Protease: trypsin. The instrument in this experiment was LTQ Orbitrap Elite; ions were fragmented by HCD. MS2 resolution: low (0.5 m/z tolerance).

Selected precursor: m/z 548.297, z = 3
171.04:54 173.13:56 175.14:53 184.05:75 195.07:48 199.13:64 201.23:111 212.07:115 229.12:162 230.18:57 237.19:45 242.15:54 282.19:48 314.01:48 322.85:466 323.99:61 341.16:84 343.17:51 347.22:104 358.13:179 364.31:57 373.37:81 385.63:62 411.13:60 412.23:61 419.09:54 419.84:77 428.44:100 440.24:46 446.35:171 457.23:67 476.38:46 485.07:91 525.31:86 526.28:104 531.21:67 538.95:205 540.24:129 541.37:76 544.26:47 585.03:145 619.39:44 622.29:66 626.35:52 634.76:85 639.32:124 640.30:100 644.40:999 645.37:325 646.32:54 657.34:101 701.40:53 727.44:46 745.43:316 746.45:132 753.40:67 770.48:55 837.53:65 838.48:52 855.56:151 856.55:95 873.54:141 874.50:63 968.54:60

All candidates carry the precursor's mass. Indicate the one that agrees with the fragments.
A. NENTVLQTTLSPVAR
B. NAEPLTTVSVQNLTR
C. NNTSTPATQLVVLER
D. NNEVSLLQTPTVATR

Selected: D, NNEVSLLQTPTVATR.

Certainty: 99%
Labelled peaks: 644.40 is y6, 322.85 is y6 2+, 645.37 is y6 isotope, 745.43 is y7, 358.13 is b3, 446.35 is y4, 229.12 is b2, 585.03 is y11-H2O 2+, 873.54 is y8, 746.45 is y7 isotope, 639.32 is b6-H2O, 212.07 is b2-NH3, 526.28 is b5-H2O, 347.22 is y3, 657.34 is b6, 428.44 is y8-H2O 2+, 341.16 is b3-NH3, 373.37 is y7 2+, 753.40 is b7-NH3, 457.23 is b4, 874.50 is y8 isotope, 968.54 is y9-H2O, 770.48 is b7, 175.14 is y1, 626.35 is y6-H2O, 544.26 is b5, 440.24 is b4-NH3, 727.44 is y7-H2O